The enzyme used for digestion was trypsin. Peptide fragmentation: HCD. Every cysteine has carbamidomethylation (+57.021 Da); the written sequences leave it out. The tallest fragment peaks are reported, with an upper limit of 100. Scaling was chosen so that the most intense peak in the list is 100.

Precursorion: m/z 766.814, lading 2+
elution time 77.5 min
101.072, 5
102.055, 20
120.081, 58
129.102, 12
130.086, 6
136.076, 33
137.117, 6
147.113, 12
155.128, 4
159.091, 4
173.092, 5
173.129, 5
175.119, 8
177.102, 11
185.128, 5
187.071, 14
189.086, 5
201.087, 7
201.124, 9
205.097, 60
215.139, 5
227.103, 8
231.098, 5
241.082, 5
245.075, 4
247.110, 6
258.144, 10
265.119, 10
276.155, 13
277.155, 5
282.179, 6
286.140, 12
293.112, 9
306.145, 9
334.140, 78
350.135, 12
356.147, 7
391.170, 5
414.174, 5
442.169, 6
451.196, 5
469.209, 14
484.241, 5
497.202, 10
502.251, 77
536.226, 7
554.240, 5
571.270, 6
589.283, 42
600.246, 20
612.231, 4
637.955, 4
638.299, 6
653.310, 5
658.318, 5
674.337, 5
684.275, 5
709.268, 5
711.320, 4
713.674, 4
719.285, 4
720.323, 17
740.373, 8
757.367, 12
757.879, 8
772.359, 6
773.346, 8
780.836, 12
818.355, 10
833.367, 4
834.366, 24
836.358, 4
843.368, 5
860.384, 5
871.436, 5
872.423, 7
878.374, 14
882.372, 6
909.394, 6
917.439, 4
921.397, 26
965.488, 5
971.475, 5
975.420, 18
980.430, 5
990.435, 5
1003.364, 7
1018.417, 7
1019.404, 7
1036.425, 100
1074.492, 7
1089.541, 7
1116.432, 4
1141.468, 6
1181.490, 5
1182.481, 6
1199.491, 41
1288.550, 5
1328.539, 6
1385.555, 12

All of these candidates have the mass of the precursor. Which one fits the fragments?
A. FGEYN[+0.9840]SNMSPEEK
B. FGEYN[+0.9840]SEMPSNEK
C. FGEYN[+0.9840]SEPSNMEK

Best fit: A
b and y ion matches: 16 for A, 13 for B and 13 for C.

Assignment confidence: 99%
Matched peaks: 102.055 is imm E | 120.081 is imm F | 129.102 is y1-H2O | 130.086 is y1-NH3 | 136.076 is imm Y | 147.113 is y1 | 177.102 is a2 | 187.071 is GE internal | 205.097 is b2 | 227.103 is PE internal | 258.144 is y2-H2O | 265.119 is EY-CO internal | 276.155 is y2 | 293.112 is EY internal | 306.145 is a3 | 334.140 is b3 | 350.135 is GEY internal | 356.147 is PEE internal | 469.209 is a4 | 484.241 is y4-H2O | 497.202 is b4 | 502.251 is y4 | 571.270 is y5-H2O | 589.283 is y5 | 600.246 is y10++ | 612.231 is b5 | 684.275 is y12-H2O++ | 720.323 is y6 | 834.366 is y7 | 921.397 is y8 | 1018.417 is y9-H2O | 1019.404 is y9-NH3 | 1036.425 is y9 | 1199.491 is y10 | 1328.539 is y11 | 1385.555 is y12